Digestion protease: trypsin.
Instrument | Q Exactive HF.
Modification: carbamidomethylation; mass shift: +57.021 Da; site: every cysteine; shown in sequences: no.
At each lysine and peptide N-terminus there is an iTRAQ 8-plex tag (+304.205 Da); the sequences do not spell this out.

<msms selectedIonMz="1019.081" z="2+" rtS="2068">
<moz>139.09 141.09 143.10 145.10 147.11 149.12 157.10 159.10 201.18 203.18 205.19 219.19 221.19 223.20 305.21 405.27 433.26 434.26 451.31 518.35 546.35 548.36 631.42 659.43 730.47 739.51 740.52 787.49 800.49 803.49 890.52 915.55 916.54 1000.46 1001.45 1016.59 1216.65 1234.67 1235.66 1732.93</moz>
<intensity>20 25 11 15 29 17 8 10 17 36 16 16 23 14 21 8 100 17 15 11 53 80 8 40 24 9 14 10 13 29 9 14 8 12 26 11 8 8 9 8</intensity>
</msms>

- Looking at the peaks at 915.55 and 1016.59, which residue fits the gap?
  The residue matching the gap of 101.04 is threonine (T), residue mass 101.05.

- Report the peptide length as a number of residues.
  Number of residues: 14.

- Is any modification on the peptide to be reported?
  Nope.

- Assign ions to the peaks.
  451.31 is y1 +K | 548.36 is y2 +P | 803.49 is y5 +PGT | 890.52 is y6 +S | 433.26 is b1 +Q | 546.35 is b2 +I | 659.43 is b3 +L | 730.47 is b4 +A | 787.49 is b5 +G | 915.55 is b6 +Q | 1016.59 is b7 +T | 1234.67 is b9 +MS | 1216.65 is b9-H2O | 405.27 is a1 | 518.35 is a2 | 1235.66 is b9 13C

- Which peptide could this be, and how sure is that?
  QILAGQTMSPGTPK
Assignment confidence: 0.99

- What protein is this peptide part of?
  VCBS repeat-containing protein (C7M84_000902, A0A423TV81), residues 292 to 305.

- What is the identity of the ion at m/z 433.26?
  The peak at m/z 433.26 is assigned to b1, which represents the first residue (Q), charge 1+.

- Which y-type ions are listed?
  y1, y2, y5 and y6.

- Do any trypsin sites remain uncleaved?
  Count: 0.